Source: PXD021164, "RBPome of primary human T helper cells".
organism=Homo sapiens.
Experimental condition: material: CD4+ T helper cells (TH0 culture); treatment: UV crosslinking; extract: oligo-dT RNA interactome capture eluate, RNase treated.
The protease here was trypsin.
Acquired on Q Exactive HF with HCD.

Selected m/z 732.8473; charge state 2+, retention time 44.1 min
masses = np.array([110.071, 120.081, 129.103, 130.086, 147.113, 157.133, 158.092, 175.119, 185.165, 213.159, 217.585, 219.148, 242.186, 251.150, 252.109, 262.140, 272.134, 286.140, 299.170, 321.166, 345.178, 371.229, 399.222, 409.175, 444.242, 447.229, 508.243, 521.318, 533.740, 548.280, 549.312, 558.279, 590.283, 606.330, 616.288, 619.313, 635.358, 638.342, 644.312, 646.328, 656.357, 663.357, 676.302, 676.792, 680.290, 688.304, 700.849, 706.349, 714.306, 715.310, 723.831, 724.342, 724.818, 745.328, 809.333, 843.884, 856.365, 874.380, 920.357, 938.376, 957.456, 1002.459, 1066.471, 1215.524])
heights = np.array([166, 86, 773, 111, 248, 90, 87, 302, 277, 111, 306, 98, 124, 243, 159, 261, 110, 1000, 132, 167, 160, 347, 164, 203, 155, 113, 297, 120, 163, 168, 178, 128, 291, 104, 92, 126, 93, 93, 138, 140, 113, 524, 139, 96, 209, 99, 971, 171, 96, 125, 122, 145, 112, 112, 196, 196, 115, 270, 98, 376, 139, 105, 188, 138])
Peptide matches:
#1 LGDLKEEGDVM(+15.99)DK: high, 99%
Elemental formula: C60H101N15O25S
Monoisotopic mass: 1463.6814 Da
Backbone bonds with an ion: 10 of 12
From protein: Pumilio homolog 1 (PUM1, Q14671)
Marked peaks:
m/z 129.103: y1-H2O
m/z 130.086: y1-NH3
m/z 147.113: y1
m/z 262.140: y2
m/z 286.140: b3
m/z 345.178: y3-CH4SO
m/z 371.229: a4
m/z 399.222: b4
m/z 409.175: y3
m/z 444.242: y4-CH4SO
m/z 508.243: y4
m/z 533.740: y9^2+
m/z 558.279: y10-CH4SO^2+
m/z 590.283: y10^2+
m/z 656.357: b6
m/z 676.302: y12^2+
m/z 680.290: y6
m/z 700.849: precursor-CH4SO^2+
m/z 724.342: precursor-NH3^2+
m/z 809.333: y7
m/z 874.380: y8-CH4SO
m/z 920.357: y8-H2O
m/z 938.376: y8
m/z 957.456: b9
m/z 1066.471: y9